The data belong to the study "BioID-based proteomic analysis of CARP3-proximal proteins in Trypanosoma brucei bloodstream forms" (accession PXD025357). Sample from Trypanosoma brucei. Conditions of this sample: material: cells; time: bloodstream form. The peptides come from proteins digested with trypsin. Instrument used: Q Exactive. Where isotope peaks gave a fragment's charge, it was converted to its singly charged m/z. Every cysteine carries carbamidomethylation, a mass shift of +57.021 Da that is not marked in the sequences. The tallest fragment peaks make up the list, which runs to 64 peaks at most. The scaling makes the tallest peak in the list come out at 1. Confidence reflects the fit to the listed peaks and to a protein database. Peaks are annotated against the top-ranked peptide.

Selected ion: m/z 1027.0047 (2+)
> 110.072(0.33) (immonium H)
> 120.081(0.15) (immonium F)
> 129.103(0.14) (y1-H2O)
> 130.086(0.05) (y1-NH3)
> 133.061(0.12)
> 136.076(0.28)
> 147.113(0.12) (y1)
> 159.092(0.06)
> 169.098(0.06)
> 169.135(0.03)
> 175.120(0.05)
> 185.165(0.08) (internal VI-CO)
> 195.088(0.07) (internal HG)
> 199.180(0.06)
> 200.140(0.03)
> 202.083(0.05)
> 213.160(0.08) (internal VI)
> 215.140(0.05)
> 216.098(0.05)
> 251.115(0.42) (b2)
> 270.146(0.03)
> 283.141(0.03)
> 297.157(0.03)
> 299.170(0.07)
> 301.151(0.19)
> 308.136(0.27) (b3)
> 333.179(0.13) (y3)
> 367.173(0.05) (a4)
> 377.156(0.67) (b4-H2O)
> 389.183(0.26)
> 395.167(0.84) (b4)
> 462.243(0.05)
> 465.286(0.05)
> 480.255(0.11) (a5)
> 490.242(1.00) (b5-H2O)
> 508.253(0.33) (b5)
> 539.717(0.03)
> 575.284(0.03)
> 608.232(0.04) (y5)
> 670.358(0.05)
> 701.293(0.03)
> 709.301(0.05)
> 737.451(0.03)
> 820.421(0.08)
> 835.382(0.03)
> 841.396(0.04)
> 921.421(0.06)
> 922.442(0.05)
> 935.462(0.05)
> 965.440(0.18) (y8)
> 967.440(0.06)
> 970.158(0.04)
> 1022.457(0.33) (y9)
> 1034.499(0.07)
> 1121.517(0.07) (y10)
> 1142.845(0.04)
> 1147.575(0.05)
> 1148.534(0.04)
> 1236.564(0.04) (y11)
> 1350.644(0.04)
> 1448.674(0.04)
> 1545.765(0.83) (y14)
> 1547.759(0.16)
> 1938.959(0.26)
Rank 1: [+42.0106]-AHGSIPVIDVGPLFCDGEK
Confidence: confident
Chemical formula: C91H141N23O29S; Monoisotopic mass: 2051.9986 Da; Precursor mass error: -1.8 ppm; Bonds covered: 11 of 18; Neutral mass: 2051.995 Da; Order not shown by the fragments: A1-H2, P6-I8, P12-F14, C15-D16, G17-E18